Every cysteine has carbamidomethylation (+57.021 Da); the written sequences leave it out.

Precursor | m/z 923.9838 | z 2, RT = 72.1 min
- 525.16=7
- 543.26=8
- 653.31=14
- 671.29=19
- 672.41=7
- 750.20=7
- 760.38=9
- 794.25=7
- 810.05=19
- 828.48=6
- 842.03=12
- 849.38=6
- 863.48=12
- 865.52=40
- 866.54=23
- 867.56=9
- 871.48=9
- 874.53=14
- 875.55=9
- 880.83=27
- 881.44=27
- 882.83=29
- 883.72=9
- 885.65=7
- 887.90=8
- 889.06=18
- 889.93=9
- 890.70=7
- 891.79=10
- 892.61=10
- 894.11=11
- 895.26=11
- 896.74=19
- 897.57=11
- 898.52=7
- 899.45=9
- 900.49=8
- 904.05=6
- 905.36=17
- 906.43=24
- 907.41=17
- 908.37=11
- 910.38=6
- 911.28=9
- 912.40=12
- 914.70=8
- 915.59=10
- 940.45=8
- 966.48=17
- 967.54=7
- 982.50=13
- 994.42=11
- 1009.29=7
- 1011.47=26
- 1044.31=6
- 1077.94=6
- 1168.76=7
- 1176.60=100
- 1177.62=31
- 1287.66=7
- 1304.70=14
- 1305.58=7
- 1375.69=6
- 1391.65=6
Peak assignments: y7+ (865.52); y8+ +T (966.48); y10+ +PI (1176.60); y11+ +Q (1304.70); y12+ +A (1375.69); y14++ +GS (760.38); y15++ +V (810.05); b6+ (543.26); b7+ +Q (671.29); b9+ +PI (881.44); b10+ +T (982.50); y11-NH3+ (1287.66); b6-H2O+ (525.16); b7-H2O+ (653.31); b9-H2O+ (863.48); b7+ 13C (672.41); y7+ 13C (866.54); y8+ 13C (967.54); y10+ 13C (1177.62); y11+ 13C (1305.58)
Candidate sequences:
1. DLVGSAQPITPVMLDYK, probability 99%
PTMs: none | Bonds covered: 7 of 16 | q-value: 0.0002 | Measured neutral mass: 1845.953 Da

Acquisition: Digestion enzyme: trypsin. Method used for fragmentation: CID. Fragment tolerance: 0.5 m/z.